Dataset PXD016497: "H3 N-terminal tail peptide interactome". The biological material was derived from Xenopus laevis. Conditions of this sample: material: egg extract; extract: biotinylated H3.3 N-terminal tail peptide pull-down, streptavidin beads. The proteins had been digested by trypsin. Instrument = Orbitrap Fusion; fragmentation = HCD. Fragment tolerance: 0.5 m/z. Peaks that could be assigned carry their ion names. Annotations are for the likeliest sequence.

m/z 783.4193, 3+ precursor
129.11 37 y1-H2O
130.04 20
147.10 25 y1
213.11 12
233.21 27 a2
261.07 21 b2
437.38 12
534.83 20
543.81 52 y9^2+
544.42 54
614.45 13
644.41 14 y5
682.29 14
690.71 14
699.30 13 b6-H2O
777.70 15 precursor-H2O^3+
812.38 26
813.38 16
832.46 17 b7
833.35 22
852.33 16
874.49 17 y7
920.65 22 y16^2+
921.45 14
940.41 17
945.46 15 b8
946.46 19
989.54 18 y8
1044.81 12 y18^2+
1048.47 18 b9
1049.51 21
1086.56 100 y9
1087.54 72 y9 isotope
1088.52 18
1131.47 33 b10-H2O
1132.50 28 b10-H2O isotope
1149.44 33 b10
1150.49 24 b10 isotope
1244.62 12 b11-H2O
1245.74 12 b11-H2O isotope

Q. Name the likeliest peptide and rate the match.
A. LFTFHADICTLPDTEKQIKK
ID confidence: almost certain, 99%
Other contenders: none in contention

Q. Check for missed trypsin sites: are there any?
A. 2, on the C-terminal side of K16 and K19.

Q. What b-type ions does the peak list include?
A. b2, b7, b8, b9 and b10.

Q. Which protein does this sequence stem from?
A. Albumin (ALB, P02769, Bos taurus), residues 529 to 548.